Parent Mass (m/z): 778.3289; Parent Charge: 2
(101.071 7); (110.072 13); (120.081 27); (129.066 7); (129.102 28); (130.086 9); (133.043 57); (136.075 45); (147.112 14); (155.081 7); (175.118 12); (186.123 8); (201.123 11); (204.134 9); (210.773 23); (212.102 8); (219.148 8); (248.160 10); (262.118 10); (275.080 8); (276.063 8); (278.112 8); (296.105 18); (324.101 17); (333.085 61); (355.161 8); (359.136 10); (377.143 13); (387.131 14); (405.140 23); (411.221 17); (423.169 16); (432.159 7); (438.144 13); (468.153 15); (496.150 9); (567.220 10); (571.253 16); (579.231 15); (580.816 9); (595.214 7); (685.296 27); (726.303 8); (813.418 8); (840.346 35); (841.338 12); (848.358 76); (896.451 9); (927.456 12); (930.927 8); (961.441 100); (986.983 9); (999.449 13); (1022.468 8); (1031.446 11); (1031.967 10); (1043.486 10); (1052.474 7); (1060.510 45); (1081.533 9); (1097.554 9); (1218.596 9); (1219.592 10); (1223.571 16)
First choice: GDC(+57.02)YVIYNC(+57.02)YTK, high
Modifications: carbamidomethylation on C3 and carbamidomethylation on C9 | Theoretical neutral mass: 1554.6483 Da | Share of listed intensity explained: 60% | Bond coverage: 9 of 11 | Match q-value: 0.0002 | Source protein: Adseverin-like (LOC116296709, A0A6P8I6H3) | Position in protein: 45-56 | Order not fixed by the main ion series: G1-C3
Fragment ions:
m/z 129.102: y1-H2O
m/z 130.086: y1-NH3
m/z 133.043: immonium C(cam)
m/z 136.075: immonium Y
m/z 147.112: y1
m/z 248.160: y2
m/z 275.080: internal NC(+57.02)
m/z 276.063: internal DC(+57.02)
m/z 278.112: internal YN
m/z 296.105: internal C(+57.02)Y-CO
m/z 324.101: internal C(+57.02)Y
m/z 333.085: b3
m/z 411.221: y3
m/z 423.169: internal C(+57.02)YV
m/z 438.144: internal YNC(+57.02)
m/z 468.153: a4
m/z 496.150: b4
m/z 567.220: a5
m/z 571.253: y4
m/z 595.214: b5
m/z 685.296: y5
m/z 848.358: y6
m/z 961.441: y7
m/z 1043.486: y8-NH3
m/z 1060.510: y8
m/z 1223.571: y9

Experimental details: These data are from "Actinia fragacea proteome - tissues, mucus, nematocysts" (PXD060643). Species sampled: Actinia fragacea. The sample: extract: SDT buffer protein extract, trypsin digest. Protein cleavage by trypsin. For these measurements the instrument was Q Exactive HF.